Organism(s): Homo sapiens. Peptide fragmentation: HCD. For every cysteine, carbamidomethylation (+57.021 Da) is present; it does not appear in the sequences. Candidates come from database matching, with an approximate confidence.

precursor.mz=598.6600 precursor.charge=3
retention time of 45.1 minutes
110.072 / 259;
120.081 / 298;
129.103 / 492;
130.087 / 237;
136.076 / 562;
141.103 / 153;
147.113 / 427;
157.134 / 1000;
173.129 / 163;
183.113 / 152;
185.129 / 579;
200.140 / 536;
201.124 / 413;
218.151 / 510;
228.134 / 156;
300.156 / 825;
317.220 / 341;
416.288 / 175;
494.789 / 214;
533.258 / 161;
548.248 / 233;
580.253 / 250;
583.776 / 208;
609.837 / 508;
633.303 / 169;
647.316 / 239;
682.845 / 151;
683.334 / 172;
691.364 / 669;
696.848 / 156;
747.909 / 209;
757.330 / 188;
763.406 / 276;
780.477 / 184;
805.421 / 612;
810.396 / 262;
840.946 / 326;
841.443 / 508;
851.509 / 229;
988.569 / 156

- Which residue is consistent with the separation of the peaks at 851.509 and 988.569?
  For a gap of 137.060, the match is histidine (H), with residue mass 137.059.

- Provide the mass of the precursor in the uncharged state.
  By the relation M = (m/z − 1.00728) × 3, M is 1792.958 Da.

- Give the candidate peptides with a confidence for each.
  LADIYTEHAHQVVVAK
Match probability: 99%

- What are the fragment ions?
  110.072 imm(H), 129.103 y1-H2O, 130.087 y1-NH3, 136.076 imm(Y), 147.113 y1, 157.134 a2, 185.129 b2, 200.140 y2-H2O, 201.124 y2-NH3, 218.151 y2, 228.134 internal QV, 300.156 b3, 317.220 y3, 416.288 y4, 494.789 y9²⁺, 609.837 y11²⁺, 691.364 y12²⁺, 747.909 y13²⁺, 780.477 y7, 805.421 y14²⁺, 840.946 y15²⁺, 841.443 y15²⁺+i, 851.509 y8, 988.569 y9

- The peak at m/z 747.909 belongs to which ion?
  m/z 747.909 is y13²⁺: the last 13 residues (IYTEHAHQVVVAK), charge 2+.